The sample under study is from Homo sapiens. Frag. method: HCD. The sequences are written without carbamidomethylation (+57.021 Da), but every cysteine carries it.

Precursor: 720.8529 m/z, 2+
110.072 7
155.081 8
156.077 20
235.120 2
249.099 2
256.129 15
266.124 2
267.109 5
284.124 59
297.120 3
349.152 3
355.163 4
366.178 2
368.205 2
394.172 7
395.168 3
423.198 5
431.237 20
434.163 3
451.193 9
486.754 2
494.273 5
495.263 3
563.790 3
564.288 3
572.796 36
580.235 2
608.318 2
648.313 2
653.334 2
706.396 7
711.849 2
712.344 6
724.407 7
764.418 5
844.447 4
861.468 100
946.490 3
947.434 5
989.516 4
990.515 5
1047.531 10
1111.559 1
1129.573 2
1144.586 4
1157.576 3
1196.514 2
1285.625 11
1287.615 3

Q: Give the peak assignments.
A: 156.077 [y1] | 494.273 [y4] | 764.418 [y7] | 861.468 [y8] | 431.237 [y8²⁺] | 990.515 [y9] | 1047.531 [y10] | 1144.586 [y11] | 572.796 [y11²⁺] | 608.318 [y12²⁺] | 297.120 [b3] | 394.172 [b4] | 451.193 [b5] | 580.235 [b6] | 947.434 [b10] | 1157.576 [b12] | 1285.625 [b13] | 266.124 [y2-H2O] | 267.109 [y2-NH3] | 844.447 [y8-NH3] | 486.754 [y9-H2O²⁺] | 563.790 [y11-H2O²⁺] | 564.288 [y11-NH3²⁺] | 434.163 [b5-NH3] | 366.178 [a4] | 423.198 [a5] | 1129.573 [a12] | 711.849 [p-H2O²⁺] | 712.344 [p-NH3²⁺] | 155.081 [int(PG)] | 284.124 [int(PGE)] | 355.163 [int(APGE)] | 368.205 [int(PGGR)] | 110.072 [H immonium]

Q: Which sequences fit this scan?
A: [Gln->pyro-Glu]-QNAPGEPGGRPLQH - 0.99

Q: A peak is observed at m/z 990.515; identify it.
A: m/z 990.515 corresponds to y9, i.e. the last 9 residues (EPGGRPLQH), charge 1+.

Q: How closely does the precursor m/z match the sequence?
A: Calc. m/z 720.8526, error +0.5 ppm.

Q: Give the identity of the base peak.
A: m/z 861.468 is labelled y8, which refers to the last 8 residues (PGGRPLQH), charge 1+.